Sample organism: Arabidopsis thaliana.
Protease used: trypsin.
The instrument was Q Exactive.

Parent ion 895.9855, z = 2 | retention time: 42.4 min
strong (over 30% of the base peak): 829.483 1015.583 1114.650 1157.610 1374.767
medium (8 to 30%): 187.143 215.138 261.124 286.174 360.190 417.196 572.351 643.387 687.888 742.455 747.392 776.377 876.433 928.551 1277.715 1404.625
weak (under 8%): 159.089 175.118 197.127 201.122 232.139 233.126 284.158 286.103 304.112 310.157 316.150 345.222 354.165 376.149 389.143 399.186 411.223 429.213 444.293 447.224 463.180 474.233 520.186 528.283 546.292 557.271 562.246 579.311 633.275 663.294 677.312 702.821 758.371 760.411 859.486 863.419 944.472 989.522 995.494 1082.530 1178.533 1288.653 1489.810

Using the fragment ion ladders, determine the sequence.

The precursor at m/z 895.9855, charge 2+, has a neutral mass of 1789.956 Da.

Reading the y ions from the C-terminus, with water plus a proton (19.018) as the start:
y1 175.118: +156.100 = R
y2 232.139: +57.021 = G
y3 345.222: +113.083 = L/I
y4 444.293: +99.071 = V
y ion 572.351: +128.058 = a gap, perhaps Q, or A + G
y ion 643.387: +71.036 = A
y ion 742.455: +99.068 = V
y ion 829.483: +87.028 = S
y ion 928.551: +99.068 = V
y ion 1015.583: +87.032 = S
y ion 1114.650: +99.067 = V
y ion 1277.715: +163.065 = Y
y ion 1374.767: +97.052 = P
y ion 1489.810: +115.043 = D
Delta (MH+ - last y): 301.15 = an unassigned stretch

From the N-terminus, the b series, with one proton (1.007) as its origin:
b2 215.138: +214.131 = a gap, perhaps L/I + T
b4 417.196: +202.058 = a gap, perhaps A + M, or C + V, or D + S
b6 677.312: +260.116 = a gap, perhaps L/I + M(+15.99), or P + Y
b7 776.377: +99.065 = V
b8 863.419: +87.042 = S

Joining the ladders at b 215.138 and y 1489.810: 87.02 = S

These singly charged ions give only part of the sequence: <gap 214.131>SDPYVSVSVA<gap 128.058>VLGR. Each L may be isoleucine.

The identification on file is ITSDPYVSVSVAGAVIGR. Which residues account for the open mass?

214.131: IT, 214.132 by calculation
128.058: GA, 128.059 by calculation
Its calculated mass is 1789.957 Da, and the precursor gives 1789.956.

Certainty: almost certain, 99%
Labelled peaks: y1 = 175.118 | a2 = 187.143 | b2-H2O = 197.127 | b2 = 215.138 | y2 = 232.139 | int(PY-CO) = 233.126 | int(PY) = 261.124 | b3-H2O = 284.158 | int(TSD-H2O) = 286.103 | int(VSV) = 286.174 | int(TSD) = 304.112 | y3 = 345.222 | int(PYV) = 360.190 | int(DPY) = 376.149 | b4-H2O = 399.186 | b4 = 417.196 | y4 = 444.293 | int(PYVS) = 447.224 | int(SDPY) = 463.180 | int(PYVSV) = 546.292 | y6 = 572.351 | y7 = 643.387 | b6 = 677.312 | y14++ = 687.888 | y8 = 742.455 | b7-H2O = 758.371 | b7 = 776.377 | y9 = 829.483 | b8 = 863.419 | y10 = 928.551 | b9-H2O = 944.472 | y11 = 1015.583 | y12 = 1114.650 | y13 = 1277.715 | y14 = 1374.767 | y15 = 1489.810